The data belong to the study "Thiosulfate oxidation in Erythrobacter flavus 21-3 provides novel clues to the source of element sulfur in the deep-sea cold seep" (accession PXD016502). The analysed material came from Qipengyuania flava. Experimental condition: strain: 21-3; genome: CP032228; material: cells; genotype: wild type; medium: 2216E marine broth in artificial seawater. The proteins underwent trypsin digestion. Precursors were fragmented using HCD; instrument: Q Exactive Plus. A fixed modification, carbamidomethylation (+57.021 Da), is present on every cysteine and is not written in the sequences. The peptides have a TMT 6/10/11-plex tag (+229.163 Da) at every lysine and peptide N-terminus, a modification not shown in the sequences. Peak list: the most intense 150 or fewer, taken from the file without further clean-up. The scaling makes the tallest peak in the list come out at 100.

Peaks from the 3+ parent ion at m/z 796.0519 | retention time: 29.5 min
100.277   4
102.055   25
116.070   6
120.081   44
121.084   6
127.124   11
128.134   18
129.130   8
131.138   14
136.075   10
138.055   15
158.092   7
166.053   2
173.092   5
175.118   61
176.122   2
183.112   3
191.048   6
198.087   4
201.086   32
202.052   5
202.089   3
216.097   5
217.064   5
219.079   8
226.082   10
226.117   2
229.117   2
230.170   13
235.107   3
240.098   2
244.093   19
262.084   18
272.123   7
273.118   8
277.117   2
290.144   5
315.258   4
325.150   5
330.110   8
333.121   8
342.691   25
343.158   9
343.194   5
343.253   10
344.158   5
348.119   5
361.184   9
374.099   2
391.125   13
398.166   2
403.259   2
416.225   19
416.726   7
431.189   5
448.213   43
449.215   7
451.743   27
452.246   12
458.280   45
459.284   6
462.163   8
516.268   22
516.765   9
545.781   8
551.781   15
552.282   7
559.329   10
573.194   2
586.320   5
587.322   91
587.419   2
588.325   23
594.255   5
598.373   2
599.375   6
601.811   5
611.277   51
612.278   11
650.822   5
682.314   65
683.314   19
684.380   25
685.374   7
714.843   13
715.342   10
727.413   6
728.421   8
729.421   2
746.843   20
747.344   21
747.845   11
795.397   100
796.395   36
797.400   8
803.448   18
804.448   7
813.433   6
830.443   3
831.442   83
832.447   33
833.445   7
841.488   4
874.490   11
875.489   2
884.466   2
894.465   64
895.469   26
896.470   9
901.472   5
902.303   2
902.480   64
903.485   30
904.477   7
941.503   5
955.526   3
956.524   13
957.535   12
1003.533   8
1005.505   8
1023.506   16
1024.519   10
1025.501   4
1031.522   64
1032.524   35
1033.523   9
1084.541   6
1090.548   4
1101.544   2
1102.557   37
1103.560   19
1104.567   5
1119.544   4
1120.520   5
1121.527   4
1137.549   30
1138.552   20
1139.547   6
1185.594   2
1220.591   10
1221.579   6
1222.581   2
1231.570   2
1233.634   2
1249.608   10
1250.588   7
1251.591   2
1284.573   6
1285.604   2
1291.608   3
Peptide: IDEPFAEAM[+15.9949]NEVLAYSADR, probability 0.99
PTMs: oxidation on M9 | Calculated monoisotopic mass: 2385.1361 Da | Cleavages seen: 17 of 18 | Protein: Multifunctional 2',3'-cyclic-nucleotide 2'-phosphodiesterase/5'-nucleotidase/3'-nucleotidase (D0Y83_01405, A0A5P6NA88) | Protein positions: 324-342 | Measured neutral mass: 2385.134 Da | Residues the ladder does not order: V12-L13
Assignments: y1 175.118; y2 290.144; y3 361.184; y4 448.213; y5 611.277; y6 682.314; y8 894.465; y9 1023.506; y10 1137.549; b1 343.253; b2 458.280; b3 587.322; b4 684.380; b5 831.442; b6 902.480; b7 1031.522; b8 1102.557; y1-17 158.092; y2-17 273.118; y4-17 431.189; y4-17^2 216.097; y5-17 594.255; y9-18 1005.505; y10-18 1119.544; y10-17 1120.520; y11-64 1220.591; b5-18 813.433; b6-18 884.466; b8-18 1084.541; b9-64 1185.594; a1 315.258; a3 559.329; a5 803.448; a6 874.490; a7 1003.533; int AE-28 173.092; int AE 201.086; int AM[+15.9949] 219.079; int NE-18 226.082; int EV 229.117; int AY 235.107; int NE 244.093; int M[+15.9949]N 262.084; int AEA 272.123; int NEV-18 325.150; int EAM[+15.9949]-18 330.110; int AM[+15.9949]N 333.121; int NEV 343.158; int EAM[+15.9949] 348.119; int M[+15.9949]NE 391.125; int EAM[+15.9949]N 462.163; imm E 102.055; imm F 120.081; imm Y 136.075; intact tag 230.170; reporter ion 127.124; reporter ion 128.134; reporter ion 129.130; reporter ion 131.138; imm F+i 121.084; y1+i 176.122; int AE+i 202.089; y4+i 449.215; b2+i 459.284; b3+i 588.325; y5+i 612.278; y6+i 683.314; a5+i 804.448; b5+i 832.447; b5+2i 833.445; a6+i 875.489; y8+i 895.469; y8+2i 896.470; b6+i 903.485; b7+i 1032.524; b7+2i 1033.523; b8+i 1103.560; b8+2i 1104.567; y10-17+i 1121.527; y10+i 1138.552; y10+2i 1139.547